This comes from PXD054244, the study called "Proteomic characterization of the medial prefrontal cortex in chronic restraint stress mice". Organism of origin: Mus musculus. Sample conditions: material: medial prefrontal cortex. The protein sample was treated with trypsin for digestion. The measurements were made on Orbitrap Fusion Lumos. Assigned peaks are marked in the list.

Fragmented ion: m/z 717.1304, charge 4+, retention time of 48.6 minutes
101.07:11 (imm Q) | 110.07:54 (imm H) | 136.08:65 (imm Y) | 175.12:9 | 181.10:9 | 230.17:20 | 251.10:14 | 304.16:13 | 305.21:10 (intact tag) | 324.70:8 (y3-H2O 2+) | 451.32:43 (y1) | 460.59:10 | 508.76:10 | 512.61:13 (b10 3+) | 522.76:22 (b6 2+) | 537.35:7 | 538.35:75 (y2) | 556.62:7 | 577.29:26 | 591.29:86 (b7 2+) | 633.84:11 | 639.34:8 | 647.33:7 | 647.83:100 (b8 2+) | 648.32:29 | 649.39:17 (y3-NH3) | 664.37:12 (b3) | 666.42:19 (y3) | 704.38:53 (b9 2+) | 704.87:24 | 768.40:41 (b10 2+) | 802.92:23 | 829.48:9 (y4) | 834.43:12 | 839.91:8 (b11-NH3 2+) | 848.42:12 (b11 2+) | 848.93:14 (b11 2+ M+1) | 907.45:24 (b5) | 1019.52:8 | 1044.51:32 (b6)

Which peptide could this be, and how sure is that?
[TMTpro]-MLDENHHLIQC[Carbamidomethyl]ILDYQSK[TMTpro]
Estimated confidence: 0.99
Other possibilities: -

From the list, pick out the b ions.
b3, b5, b6, b7, b8, b9, b10 and b11.